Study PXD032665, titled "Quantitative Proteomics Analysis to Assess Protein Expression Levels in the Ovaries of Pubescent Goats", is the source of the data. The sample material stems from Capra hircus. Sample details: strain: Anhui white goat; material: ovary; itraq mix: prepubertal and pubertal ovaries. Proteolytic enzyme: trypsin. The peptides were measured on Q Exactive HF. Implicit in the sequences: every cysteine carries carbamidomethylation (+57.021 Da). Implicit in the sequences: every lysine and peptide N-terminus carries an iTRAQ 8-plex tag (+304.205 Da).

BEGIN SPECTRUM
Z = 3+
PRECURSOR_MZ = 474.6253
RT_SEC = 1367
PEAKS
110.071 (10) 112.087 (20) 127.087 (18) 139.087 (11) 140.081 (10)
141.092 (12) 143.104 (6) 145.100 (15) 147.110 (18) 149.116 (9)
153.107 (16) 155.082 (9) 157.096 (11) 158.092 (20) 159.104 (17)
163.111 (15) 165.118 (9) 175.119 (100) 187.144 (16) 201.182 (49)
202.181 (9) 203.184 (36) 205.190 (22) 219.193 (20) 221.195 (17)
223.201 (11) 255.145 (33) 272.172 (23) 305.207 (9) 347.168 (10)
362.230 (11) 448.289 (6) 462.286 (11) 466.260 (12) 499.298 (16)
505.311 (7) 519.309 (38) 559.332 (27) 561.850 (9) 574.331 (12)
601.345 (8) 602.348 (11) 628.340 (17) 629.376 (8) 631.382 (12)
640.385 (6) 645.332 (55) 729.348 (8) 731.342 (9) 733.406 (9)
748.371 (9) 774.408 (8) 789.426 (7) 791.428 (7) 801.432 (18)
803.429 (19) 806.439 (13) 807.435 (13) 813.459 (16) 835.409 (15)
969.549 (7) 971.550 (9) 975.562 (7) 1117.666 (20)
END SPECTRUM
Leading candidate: GKENLPR [near certain]
PTMs: only the fixed ones | Molecular formula: C48[13C]14H108N18[15N]2O17 | Theoretical neutral mass: 1420.8612 Da | Precursor error: -5.0 ppm | Explained intensity: 28% | Source protein: Phosphatidylinositol-3,5-bisphosphate 3-phosphatase MTMR2 (MTMR2, A0A452EXZ6) | Position in protein: 529-535 | Species: Capra hircus
Ions assigned:
* 175.119 = y1
* 519.309 = b4(2+)
* 255.145 = y2-NH3
* 272.172 = y2
* 112.087 = Imm-R-NH3
* 158.092 = y1-NH3
* 628.340 = y5
* 499.298 = y4
* 462.286 = b3(2+)
* 362.230 = b1